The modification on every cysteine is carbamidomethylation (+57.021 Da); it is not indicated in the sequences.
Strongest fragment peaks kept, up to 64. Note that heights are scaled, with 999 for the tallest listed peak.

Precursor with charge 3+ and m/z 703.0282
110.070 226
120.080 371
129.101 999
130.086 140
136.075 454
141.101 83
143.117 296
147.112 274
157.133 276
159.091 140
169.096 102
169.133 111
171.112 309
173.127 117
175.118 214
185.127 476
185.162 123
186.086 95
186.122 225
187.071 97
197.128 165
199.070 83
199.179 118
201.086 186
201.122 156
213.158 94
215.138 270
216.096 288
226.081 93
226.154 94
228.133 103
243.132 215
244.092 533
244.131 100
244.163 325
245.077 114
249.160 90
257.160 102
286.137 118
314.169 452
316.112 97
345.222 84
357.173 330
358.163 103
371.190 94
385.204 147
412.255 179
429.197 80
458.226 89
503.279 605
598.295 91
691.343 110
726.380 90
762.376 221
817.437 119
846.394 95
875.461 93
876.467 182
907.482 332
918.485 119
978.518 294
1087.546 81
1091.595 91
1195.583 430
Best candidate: NELVAEAGKPAWDWQPAPK [strong]
PTMs: none
Molecular formula: C97H143N25O28
Calculated monoisotopic mass: 2106.0534 Da
Mass error: +4.4 ppm
Matched intensity: 33%
Backbone bonds with an ion: 7 of 18
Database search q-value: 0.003
Ions assigned:
y1	147.112
y2	244.163
y4	412.255
y6	726.380
y10	1195.583
y10^2	598.295
b2	244.092
b3	357.173
b13^2	691.343
y1-18	129.101
y1-17	130.086
y2-18	226.154
b2-18	226.081
a2	216.096
int. AGK	257.160
int. VAEA	371.190
immonium W	159.091

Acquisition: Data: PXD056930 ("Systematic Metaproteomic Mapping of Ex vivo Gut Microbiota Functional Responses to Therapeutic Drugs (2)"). The peptides come from proteins digested with trypsin. Acquisition details: instrument Orbitrap Exploris 480, fragmentation HCD.